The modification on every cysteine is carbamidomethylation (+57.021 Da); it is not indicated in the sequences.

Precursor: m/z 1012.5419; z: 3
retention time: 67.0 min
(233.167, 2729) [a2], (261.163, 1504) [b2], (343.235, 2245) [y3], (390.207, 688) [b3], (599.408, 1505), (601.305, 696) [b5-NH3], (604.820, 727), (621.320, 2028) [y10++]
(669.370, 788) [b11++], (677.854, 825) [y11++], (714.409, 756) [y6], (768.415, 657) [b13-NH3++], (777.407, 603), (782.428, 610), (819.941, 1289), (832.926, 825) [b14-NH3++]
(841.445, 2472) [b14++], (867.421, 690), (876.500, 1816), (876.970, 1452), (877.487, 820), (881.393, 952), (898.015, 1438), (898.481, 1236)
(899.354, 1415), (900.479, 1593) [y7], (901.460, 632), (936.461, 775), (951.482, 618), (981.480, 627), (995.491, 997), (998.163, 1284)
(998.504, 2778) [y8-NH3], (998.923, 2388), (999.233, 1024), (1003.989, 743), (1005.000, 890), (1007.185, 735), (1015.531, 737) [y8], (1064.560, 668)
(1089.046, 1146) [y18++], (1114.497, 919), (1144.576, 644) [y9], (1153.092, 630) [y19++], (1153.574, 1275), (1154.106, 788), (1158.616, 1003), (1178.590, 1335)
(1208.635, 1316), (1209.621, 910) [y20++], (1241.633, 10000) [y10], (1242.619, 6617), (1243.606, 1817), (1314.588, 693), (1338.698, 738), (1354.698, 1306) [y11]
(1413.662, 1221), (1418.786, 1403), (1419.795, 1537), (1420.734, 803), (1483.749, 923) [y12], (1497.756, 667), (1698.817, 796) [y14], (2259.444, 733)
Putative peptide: FLEGK[+43.0058]IKPHLMSQELPEDWDKQPVK
Posterior probability: 0.90
Mods: carbamylation on K5 | Error: +14.9 ppm | Matched intensity: 44% | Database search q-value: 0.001 | From protein: Protein disulfide-isomerase (P4HB, P07237) | Location: 346-370 | Taxon: Homo sapiens | Precursor neutral mass: 3034.604 Da | Order taken from the database: F1-L2, G4-K5, P8-M11, S12-Q13, D20-Q22, P23-K25

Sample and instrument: Origin (species): Homo sapiens. Recorded for this sample: strain: HK-2; material: cells. Protein cleavage by trypsin. Recorded with HCD fragmentation (instrument: Q Exactive).